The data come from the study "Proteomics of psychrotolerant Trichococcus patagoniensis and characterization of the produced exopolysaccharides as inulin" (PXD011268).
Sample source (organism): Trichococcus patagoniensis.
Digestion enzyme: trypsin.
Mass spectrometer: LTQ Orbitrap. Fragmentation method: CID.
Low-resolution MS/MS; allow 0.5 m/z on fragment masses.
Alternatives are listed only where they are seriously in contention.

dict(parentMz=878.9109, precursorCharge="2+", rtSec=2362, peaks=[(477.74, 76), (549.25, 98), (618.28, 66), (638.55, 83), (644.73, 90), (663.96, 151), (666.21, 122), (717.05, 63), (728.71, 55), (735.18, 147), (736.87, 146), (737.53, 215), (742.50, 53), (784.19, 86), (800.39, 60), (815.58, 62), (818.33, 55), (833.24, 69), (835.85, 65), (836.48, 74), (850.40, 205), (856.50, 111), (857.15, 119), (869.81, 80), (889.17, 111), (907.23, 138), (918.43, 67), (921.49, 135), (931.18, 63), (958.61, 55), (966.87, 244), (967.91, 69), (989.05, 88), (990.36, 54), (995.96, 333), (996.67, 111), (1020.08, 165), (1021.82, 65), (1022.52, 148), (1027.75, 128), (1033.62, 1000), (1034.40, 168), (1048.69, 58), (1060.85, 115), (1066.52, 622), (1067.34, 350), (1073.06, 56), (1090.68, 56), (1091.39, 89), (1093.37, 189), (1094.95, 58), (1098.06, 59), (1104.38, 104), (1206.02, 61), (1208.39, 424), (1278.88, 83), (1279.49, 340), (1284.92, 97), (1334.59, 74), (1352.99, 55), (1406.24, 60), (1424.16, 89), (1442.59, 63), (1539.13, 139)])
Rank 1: ADGAYADATALADFADAK
Certainty: very high, 99%
Monoisotopic mass: 1755.7952 Da
Explained intensity: 30%
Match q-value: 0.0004
Taxon: Trichococcus patagoniensis
Observed mass: 1755.807 Da
Order not shown by the fragments: A1-A4, L11-A12, D13-K18
Ions assigned:
  549.25 b6
  663.96 b7
  666.21 y6
  717.05 b8-18
  735.18 b8
  818.33 b9-18
  833.24 y8-17
  850.40 y8
  869.81 precursor-18^2
  889.17 b10-18
  907.23 b10
  921.49 y9
  1022.52 y10
  1091.39 b12
  1093.37 y11
  1208.39 y12
  1279.49 y13
  1442.59 y14